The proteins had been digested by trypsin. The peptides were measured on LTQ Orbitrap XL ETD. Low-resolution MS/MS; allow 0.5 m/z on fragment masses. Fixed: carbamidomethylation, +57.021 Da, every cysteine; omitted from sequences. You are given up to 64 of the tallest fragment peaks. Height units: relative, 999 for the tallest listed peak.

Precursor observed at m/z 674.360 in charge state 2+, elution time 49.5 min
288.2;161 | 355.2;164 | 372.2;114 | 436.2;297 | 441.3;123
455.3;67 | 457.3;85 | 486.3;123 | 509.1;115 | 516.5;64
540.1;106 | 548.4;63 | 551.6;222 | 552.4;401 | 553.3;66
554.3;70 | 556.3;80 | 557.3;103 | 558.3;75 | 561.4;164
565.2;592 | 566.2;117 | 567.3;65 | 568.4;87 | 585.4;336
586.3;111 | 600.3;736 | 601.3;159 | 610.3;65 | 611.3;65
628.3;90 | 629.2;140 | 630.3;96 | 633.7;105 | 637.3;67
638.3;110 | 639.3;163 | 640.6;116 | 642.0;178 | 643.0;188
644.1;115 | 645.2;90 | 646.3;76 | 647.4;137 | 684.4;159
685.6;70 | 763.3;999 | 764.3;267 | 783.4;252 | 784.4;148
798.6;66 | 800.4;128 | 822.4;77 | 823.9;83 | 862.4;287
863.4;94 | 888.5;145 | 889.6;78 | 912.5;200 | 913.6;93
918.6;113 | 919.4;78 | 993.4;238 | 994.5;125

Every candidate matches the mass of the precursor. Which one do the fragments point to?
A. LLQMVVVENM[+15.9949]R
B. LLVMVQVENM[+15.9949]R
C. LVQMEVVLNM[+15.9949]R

Choose A, LLQMVVVENM[+15.9949]R. Looking at matched b and y ions, we get 12 for A, 8 for B and 4 for C.

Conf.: 99%
What each peak is:
y(6): 763.3
y(4): 565.2
y(9)-H2O++: 552.4
b(5): 585.4
y(3): 436.2
y(7): 862.4
y(6) M+1: 764.3
b(7): 783.4
y(8): 993.4
b(8): 912.5
y(9)++: 561.4
b(3): 355.2
b(6): 684.4
b(7) M+1: 784.4
y(8) M+1: 994.5
b(4): 486.3
y(4) M+1: 566.2
b(5) M+1: 586.3
a(5): 557.3
y(7) M+1: 863.4
b(8) M+1: 913.6
b(6) M+1: 685.6